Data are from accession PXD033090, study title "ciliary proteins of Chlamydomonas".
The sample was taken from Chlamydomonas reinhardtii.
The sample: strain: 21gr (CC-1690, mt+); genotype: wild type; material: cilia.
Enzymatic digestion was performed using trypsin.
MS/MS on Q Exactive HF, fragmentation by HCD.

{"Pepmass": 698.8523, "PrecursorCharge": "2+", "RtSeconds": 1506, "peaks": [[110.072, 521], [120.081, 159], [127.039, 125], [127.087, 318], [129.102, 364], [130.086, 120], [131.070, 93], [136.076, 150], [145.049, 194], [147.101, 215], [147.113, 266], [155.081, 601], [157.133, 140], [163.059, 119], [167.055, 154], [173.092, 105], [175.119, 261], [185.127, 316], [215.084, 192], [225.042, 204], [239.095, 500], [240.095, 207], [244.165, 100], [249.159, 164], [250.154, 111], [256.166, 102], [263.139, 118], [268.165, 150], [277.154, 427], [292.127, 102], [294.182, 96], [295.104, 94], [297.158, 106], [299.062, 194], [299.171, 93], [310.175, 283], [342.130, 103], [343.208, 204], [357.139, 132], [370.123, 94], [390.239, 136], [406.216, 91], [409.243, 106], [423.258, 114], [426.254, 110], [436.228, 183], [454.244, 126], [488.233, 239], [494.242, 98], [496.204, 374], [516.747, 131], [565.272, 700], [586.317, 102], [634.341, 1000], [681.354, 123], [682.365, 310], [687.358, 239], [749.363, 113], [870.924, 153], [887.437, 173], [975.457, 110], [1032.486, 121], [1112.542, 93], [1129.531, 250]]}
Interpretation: GPLPGPEDPGHPAR
Confidence in the match: secure
Mods: none; Elemental formula: C61H93N19O19; Calculated monoisotopic mass: 1395.6895 Da; Precursor error: +0.4 ppm; Bonds covered: 8 of 13; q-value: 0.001; Protein match: Putative sphingomylinase (SM, Q0ZAI8); Position in protein: 384-397; Protein's organism: Chlamydomonas reinhardtii; Observed mass: 1395.690 Da; Order not fixed by the main ion series: G1-P2, P6-E7, P9-H11, P12-A13
Ion assignments: y1 at 175.119 | y3 at 343.208 | y6 at 634.341 | y7 at 749.363 | y9 at 975.457 | y9^2+ at 488.233 | y10 at 1032.486 | y10^2+ at 516.747 | y11 at 1129.531 | y11^2+ at 565.272 | b2 at 155.081 | b3 at 268.165 | b3-H2O at 250.154 | a2 at 127.087 | int. PED at 342.130 | int. PGPED at 496.204 | H immonium at 110.072